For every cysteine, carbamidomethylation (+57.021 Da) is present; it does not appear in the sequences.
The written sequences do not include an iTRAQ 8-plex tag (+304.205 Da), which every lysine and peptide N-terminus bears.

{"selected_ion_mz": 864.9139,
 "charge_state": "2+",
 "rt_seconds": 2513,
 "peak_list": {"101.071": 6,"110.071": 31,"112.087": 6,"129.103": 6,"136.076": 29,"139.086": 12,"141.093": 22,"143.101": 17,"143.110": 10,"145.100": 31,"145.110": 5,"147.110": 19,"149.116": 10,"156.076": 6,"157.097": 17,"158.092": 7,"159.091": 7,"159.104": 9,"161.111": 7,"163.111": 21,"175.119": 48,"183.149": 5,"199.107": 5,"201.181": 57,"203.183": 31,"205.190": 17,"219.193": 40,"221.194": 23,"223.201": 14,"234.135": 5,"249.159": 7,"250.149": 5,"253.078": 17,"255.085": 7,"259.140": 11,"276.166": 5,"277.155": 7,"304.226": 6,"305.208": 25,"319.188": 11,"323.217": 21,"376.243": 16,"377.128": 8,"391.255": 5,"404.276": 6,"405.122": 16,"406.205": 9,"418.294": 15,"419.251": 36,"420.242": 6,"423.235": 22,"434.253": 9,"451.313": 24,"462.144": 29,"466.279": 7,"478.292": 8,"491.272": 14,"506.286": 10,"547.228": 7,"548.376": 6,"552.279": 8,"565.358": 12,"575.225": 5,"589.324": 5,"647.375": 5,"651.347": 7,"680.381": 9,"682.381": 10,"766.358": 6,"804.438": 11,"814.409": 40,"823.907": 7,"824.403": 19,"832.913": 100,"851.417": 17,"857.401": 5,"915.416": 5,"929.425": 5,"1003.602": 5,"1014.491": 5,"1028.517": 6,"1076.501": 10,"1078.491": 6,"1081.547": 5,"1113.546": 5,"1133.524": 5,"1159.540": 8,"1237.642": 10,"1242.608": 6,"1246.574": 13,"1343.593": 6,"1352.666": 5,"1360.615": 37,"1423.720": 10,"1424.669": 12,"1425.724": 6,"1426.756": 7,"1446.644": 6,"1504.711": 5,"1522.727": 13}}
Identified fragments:
immonium R-NH3: 112.087
immonium Y: 136.076
y1-NH3: 158.092
y1: 175.119
y2-NH3: 259.140
y2: 276.166
a1: 391.255
y3-NH3: 406.205
b1: 419.251
y3: 423.235
a2: 478.292
b2: 506.286
y4: 552.279
b3-CH4SO: 589.324
y5: 651.347
y6: 814.409
parent-CH4SO^2: 832.913
b5-CH4SO: 851.417
b5: 915.416
y7: 929.425
y8: 1076.501
b6: 1078.491
b7-CH4SO: 1113.546
b7-H2O: 1159.540
y10-CH4SO: 1246.574
Suggested sequence: NSM(ox)FDYVEFTR, 0.99
Modified residues: oxidation on M3; Elemental formula: C70[13C]7H113N18[15N]O24S; Calculated monoisotopic mass: 1727.8132 Da; Explained intensity: 31%; Bond coverage: 10 of 10; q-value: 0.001; Protein match: Putative myosin regulatory light chain 2 smooth muscle (C7M84_016912, A0A423SLL0)

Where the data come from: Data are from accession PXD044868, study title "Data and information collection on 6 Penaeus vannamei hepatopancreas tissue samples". Origin (species): Penaeus vannamei. Recorded for this sample: material: hepatopancreas; treatment: white spot syndrome virus infection; time: 12 h post infection. For digestion, trypsin was used. Recorded on Q Exactive HF.